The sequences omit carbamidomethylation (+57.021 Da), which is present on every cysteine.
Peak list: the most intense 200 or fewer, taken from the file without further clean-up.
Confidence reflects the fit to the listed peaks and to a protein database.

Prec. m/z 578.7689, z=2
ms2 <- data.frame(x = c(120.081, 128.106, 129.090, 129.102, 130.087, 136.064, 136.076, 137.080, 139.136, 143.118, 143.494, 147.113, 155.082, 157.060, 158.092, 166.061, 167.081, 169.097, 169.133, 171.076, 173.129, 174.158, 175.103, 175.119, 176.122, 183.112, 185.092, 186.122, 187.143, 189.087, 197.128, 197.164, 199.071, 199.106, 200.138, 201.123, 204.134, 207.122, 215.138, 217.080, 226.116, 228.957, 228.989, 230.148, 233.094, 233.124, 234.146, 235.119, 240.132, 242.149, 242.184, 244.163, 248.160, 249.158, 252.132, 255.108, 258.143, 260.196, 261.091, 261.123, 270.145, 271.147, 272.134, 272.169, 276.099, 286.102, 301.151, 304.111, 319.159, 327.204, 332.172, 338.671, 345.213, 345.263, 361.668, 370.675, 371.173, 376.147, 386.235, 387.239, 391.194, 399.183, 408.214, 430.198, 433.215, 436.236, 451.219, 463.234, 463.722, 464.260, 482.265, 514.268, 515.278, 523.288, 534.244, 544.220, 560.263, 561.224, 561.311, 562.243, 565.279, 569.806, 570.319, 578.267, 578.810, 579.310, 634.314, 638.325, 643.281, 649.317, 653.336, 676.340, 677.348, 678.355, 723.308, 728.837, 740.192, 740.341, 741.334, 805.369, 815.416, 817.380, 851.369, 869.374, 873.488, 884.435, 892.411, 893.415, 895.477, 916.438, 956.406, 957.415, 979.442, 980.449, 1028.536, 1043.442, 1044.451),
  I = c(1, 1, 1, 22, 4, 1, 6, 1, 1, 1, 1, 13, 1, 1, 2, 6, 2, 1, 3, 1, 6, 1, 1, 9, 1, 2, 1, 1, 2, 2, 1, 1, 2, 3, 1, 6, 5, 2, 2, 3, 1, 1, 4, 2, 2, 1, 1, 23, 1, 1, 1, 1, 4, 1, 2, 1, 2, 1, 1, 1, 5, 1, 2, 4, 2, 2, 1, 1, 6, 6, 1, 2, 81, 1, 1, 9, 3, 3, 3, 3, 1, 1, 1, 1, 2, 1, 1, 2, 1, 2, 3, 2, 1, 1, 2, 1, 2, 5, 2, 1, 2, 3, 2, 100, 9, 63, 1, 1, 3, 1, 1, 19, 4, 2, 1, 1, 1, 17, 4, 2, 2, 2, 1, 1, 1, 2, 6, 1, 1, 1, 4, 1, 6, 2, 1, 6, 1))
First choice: ISSEPGTYM[Oxidation]R
Estimated confidence: 99%
Could also be: none
Elemental formula: C48H77N13O18S
Monoisotopic mass: 1155.5230 Da
Error: +0.2 ppm
Explained intensity: 21%
Bond coverage: 6 of 9
Measured neutral mass: 1155.523 Da
Residues whose order the peaks leave open: G6-M9
Ions assigned:
* 136.08 = Y immonium
* 137.08 = Y immonium M+1
* 158.09 = y1-NH3
* 173.13 = a2
* 175.12 = y1
* 176.12 = y1 M+1
* 183.11 = b2-H2O
* 201.12 = b2
* 270.15 = b3-H2O
* 271.15 = b3-H2O M+1
* 338.67 = y6-CH4SO²⁺
* 361.67 = y6-H2O²⁺
* 370.68 = y6²⁺
* 371.17 = y6²⁺ M+1
* 399.18 = b4-H2O
* 643.28 = y5
* 676.34 = y6-CH4SO
* 677.35 = y6-CH4SO M+1
* 678.36 = y6-CH4SO M+2
* 723.31 = y6-NH3
* 740.34 = y6
* 817.38 = b8-H2O
* 851.37 = y7-H2O
* 869.37 = y7
* 892.41 = y8-CH4SO
* 893.42 = y8-CH4SO M+1
* 956.41 = y8
* 957.42 = y8 M+1
* 979.44 = y9-CH4SO
* 980.45 = y9-CH4SO M+1
* 1043.44 = y9
* 1044.45 = y9 M+1

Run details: Sample details: organism: Metallosphaera javensis; material: whole cells; treatment: none (host monoculture). Protease: trypsin. Peptides were fragmented with HCD and the spectra were recorded on Orbitrap Exploris 480.